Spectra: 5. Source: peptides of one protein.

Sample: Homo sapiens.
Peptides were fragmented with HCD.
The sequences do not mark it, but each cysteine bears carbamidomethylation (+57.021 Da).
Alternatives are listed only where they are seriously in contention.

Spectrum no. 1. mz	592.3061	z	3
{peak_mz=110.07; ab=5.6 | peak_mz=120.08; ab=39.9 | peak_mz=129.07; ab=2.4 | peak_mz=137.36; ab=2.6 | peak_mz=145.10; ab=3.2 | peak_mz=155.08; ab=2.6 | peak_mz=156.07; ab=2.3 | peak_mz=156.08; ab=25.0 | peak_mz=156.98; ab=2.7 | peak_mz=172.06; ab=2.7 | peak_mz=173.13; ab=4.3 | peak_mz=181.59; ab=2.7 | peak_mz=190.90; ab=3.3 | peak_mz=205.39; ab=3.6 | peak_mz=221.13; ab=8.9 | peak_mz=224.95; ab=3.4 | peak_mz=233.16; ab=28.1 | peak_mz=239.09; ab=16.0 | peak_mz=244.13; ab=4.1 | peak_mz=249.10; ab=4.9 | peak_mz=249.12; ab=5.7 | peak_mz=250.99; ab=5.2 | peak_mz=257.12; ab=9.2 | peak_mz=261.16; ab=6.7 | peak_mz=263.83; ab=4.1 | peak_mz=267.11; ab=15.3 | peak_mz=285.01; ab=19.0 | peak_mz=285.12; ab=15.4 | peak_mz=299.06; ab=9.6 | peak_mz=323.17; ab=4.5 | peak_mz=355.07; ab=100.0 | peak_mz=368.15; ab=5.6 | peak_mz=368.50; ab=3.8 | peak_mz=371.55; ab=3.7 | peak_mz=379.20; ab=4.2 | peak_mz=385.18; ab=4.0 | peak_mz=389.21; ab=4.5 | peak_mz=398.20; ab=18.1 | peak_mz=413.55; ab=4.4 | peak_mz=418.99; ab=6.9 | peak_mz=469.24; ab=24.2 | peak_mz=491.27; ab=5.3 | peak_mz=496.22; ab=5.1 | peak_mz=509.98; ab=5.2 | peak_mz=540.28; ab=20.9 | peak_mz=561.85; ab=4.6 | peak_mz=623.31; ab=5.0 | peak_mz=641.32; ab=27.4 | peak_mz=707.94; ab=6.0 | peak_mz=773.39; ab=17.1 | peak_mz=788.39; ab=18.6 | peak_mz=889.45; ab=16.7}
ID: LFQQQQLTFTAALEH
Conf.: 0.99
Other possibilities: none in contention
Annotation: y1 = 156.08, y2 = 285.12, y3 = 398.20, y4 = 469.24, y5 = 540.28, y6 = 641.32, y7 = 788.39, y8 = 889.45, b2 = 261.16, b3 = 389.21, b6 = 773.39, y2-H2O = 267.11, y6-H2O = 623.31, a2 = 233.16, int. TF-CO = 221.13, int. TAA = 244.13, int. TF = 249.12, int. QQ = 257.12, int. QQQ = 385.18, immonium H = 110.07, immonium F = 120.08

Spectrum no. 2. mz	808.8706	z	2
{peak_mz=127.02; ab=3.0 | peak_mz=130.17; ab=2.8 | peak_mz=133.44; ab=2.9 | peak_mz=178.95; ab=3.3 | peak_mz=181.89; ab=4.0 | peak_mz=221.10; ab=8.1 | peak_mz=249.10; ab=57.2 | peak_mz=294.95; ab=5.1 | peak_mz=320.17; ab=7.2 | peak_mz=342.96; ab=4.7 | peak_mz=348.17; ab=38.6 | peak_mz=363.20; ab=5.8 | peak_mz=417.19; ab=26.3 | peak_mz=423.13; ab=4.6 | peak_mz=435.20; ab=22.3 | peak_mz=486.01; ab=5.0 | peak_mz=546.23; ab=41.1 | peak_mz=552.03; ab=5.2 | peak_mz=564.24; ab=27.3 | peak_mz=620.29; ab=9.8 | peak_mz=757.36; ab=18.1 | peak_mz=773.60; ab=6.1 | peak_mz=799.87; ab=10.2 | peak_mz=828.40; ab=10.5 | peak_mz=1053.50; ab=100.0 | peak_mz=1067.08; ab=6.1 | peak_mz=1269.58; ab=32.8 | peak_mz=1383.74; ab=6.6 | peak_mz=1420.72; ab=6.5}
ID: [Gln->pyro-Glu]-QHVSEPQAHQESTR
Conf.: 0.99
Other possibilities: none in contention
Annotation: y3 = 363.20, y5 = 620.29, y6 = 757.36, y7 = 828.40, y9 = 1053.50, y11 = 1269.58, b2 = 249.10, b3 = 348.17, b4 = 435.20, b5 = 564.24, b4-H2O = 417.19, b5-H2O = 546.23, a2 = 221.10, a3 = 320.17, prec-H2O++ = 799.87

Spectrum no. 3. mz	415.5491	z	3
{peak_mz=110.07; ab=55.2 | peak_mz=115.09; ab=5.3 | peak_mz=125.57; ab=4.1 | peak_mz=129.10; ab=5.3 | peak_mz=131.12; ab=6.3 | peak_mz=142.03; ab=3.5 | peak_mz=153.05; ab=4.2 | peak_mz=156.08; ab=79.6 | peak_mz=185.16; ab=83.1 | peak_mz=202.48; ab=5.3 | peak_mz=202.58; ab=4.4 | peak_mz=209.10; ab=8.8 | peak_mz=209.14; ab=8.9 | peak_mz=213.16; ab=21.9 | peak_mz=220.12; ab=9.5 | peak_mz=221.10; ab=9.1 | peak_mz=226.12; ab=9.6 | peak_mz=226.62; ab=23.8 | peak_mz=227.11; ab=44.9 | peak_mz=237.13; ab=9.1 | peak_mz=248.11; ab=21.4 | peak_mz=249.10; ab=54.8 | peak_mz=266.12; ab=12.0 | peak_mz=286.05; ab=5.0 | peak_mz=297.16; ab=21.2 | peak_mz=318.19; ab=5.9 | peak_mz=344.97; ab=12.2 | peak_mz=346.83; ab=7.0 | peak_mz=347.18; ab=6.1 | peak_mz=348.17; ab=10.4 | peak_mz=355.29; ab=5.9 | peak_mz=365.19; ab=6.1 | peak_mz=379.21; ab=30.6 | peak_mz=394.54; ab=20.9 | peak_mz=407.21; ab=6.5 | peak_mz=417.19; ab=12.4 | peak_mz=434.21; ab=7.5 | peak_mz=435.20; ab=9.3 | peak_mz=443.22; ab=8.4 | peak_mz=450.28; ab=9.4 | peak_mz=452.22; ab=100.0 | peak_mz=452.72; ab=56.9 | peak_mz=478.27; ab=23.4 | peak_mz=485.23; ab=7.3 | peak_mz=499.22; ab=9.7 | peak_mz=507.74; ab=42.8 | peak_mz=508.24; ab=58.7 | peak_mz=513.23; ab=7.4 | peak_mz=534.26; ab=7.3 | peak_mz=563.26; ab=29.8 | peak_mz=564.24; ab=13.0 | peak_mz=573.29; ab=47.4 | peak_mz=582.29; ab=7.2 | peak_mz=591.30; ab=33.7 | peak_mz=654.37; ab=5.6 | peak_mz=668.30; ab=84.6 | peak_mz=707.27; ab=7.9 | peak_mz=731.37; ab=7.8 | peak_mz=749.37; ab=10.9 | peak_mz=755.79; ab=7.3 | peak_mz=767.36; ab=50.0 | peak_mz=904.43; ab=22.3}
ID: VLQHVSEPQAH
Conf.: 0.99
Other possibilities: none in contention
Annotation: y1 = 156.08, y2 = 227.11, y4 = 452.22, y4++ = 226.62, y6 = 668.30, y7 = 767.36, y8 = 904.43, y8++ = 452.72, y10++ = 573.29, b2 = 213.16, b4 = 478.27, y2-H2O = 209.10, y4-H2O = 434.21, y4-NH3 = 435.20, y5-H2O = 563.26, y5-NH3 = 564.24, y9-H2O++ = 507.74, y9-NH3++ = 508.24, a2 = 185.16, a4 = 450.28, int. HV-CO = 209.14, int. PQ = 226.12, int. HV = 237.13, int. QH = 266.12, int. PQA = 297.16, int. QHV = 365.19, int. LQH = 379.21, immonium H = 110.07

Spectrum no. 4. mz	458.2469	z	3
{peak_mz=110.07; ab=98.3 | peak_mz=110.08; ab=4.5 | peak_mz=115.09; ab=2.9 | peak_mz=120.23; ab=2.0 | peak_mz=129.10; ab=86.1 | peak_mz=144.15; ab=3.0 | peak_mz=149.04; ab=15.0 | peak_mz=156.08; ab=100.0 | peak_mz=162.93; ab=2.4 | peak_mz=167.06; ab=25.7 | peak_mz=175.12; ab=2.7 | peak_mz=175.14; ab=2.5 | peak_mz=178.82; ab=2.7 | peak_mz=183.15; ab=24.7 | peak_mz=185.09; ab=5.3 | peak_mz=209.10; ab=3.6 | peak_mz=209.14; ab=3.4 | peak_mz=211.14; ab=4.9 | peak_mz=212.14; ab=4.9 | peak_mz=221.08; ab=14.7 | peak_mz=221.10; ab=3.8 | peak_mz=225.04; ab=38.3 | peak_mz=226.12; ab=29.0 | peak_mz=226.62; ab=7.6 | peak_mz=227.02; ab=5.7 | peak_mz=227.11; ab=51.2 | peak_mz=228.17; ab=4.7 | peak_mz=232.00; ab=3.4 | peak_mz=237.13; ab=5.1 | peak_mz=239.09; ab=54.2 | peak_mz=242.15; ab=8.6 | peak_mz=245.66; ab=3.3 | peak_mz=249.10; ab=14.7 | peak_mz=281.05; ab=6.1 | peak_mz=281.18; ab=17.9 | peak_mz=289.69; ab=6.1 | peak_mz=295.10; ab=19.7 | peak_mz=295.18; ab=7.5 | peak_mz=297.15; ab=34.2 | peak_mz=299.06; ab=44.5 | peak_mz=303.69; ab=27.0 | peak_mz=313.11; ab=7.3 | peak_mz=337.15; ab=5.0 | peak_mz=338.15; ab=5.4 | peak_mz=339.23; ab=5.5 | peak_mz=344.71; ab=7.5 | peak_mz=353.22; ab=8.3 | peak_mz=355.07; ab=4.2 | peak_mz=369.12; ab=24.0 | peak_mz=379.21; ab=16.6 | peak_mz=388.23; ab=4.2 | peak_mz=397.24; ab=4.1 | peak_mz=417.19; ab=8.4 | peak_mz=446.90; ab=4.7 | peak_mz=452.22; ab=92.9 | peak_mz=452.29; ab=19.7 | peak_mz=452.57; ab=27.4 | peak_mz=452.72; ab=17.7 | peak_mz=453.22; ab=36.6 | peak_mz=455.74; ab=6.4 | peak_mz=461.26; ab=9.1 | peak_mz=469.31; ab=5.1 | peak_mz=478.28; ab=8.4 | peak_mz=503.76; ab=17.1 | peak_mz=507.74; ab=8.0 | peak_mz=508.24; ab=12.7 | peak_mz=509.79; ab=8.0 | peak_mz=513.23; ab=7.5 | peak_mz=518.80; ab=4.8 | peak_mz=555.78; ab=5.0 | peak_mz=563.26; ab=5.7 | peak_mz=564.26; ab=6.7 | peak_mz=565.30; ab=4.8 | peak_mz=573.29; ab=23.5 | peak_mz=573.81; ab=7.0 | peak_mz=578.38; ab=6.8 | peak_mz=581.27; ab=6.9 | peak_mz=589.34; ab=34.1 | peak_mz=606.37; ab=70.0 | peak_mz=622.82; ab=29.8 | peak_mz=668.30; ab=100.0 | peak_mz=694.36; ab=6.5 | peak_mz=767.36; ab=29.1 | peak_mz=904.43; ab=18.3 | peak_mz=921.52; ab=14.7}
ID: KVLQHVSEPQAH
Conf.: 0.99
Other possibilities: none in contention
Annotation: y1 = 156.08, y2 = 227.11, y4 = 452.22, y4++ = 226.62, y5 = 581.27, y6 = 668.30, y7 = 767.36, y8 = 904.43, y8++ = 452.72, y10++ = 573.29, y11++ = 622.82, b2 = 228.17, b4 = 469.31, b5 = 606.37, b5++ = 303.69, b6++ = 353.22, b8 = 921.52, b8++ = 461.26, b9++ = 509.79, b10++ = 573.81, y2-H2O = 209.10, y3-NH3 = 338.15, y5-H2O = 563.26, y9-H2O++ = 507.74, y9-NH3++ = 508.24, b2-NH3 = 211.14, b4-NH3 = 452.29, b5-NH3 = 589.34, b5-NH3++ = 295.18, b6-NH3++ = 344.71, b7-NH3++ = 388.23, b10-NH3++ = 565.30, a5 = 578.38, prec-NH3+++ = 452.57, int. HV-CO = 209.14, int. PQ = 226.12, int. HV = 237.13, int. LQ = 242.15, int. PQA = 297.15, int. LQH = 379.21, int. VLQH = 478.28, immonium H = 110.07

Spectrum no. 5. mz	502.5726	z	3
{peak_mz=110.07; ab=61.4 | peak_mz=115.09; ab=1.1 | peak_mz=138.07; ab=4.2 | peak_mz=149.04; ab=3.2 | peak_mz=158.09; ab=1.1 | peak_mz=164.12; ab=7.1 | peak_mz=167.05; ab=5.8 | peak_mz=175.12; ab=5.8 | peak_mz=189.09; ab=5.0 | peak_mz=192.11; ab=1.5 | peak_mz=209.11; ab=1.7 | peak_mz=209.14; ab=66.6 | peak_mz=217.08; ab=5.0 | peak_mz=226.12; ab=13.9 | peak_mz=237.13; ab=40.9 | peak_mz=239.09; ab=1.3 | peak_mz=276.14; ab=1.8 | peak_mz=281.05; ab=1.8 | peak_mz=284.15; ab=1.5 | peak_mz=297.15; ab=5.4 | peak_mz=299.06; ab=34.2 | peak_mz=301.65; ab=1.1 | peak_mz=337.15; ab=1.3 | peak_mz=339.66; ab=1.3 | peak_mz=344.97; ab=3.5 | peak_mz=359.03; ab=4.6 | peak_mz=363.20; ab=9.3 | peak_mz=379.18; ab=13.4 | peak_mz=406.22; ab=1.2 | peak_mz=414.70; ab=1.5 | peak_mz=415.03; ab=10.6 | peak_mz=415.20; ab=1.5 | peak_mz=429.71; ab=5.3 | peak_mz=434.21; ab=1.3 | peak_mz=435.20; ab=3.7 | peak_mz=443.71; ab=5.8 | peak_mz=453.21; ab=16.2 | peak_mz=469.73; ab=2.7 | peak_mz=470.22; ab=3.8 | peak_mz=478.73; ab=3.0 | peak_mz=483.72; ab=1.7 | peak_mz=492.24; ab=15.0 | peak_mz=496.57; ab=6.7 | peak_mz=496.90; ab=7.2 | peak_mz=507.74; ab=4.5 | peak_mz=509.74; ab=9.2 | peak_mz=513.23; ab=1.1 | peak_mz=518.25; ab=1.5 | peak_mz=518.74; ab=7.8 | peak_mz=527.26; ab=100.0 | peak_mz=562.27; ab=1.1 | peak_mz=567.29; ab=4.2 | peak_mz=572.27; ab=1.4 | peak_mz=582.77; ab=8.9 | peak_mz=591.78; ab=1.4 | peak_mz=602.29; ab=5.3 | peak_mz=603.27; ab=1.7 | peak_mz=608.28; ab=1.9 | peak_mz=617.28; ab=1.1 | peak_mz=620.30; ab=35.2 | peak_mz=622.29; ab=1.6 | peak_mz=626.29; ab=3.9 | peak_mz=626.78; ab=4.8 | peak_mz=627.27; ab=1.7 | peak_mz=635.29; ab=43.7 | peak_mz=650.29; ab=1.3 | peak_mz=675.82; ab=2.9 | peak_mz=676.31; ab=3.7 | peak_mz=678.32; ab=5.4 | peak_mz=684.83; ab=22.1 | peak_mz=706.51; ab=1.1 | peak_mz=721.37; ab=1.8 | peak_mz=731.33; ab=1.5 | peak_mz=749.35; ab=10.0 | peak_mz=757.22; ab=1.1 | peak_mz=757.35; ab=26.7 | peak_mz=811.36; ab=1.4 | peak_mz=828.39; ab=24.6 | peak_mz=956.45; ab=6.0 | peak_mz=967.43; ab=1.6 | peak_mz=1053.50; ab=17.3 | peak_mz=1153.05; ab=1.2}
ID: HVSEPQAHQESTR
Conf.: 0.99
Other possibilities: none in contention
Annotation: y1 = 175.12, y3 = 363.20, y4 = 492.24, y5 = 620.30, y6 = 757.35, y6++ = 379.18, y7 = 828.39, y7++ = 414.70, y8 = 956.45, y8++ = 478.73, y9 = 1053.50, y9++ = 527.26, y10++ = 591.78, y11++ = 635.29, y12++ = 684.83, b2 = 237.13, b4 = 453.21, b6 = 678.32, b6++ = 339.66, b7 = 749.35, b8++ = 443.71, b9++ = 507.74, y1-NH3 = 158.09, y5-H2O = 602.29, y5-NH3 = 603.27, y5-H2O++ = 301.65, y7-NH3 = 811.36, y8-H2O++ = 469.73, y8-NH3++ = 470.22, y9-H2O++ = 518.25, y9-NH3++ = 518.74, y10-H2O++ = 582.77, y11-H2O++ = 626.29, y11-NH3++ = 626.78, y12-H2O++ = 675.82, y12-NH3++ = 676.31, b4-H2O = 435.20, a2 = 209.14, prec-H2O+++ = 496.57, prec-NH3+++ = 496.90, int. ST = 189.09, int. SE = 217.08, int. PQ = 226.12, int. PQA = 297.15, int. PQAH = 434.21, int. PQAHQ = 562.27, immonium H = 110.07, y7++ 13C = 415.20

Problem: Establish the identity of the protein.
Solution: Sperm acrosome-associated protein 9 (SPACA9, Q96E40).

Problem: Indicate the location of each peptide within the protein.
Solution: LFQQQQLTFTAALEH (17-31), KVLQHVSEPQAH (161-172), VLQHVSEPQAH (162-172), QHVSEPQAHQESTR (164-177), HVSEPQAHQESTR (165-177).

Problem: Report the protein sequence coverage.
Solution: Sequence coverage: 32/222 residues, 14%.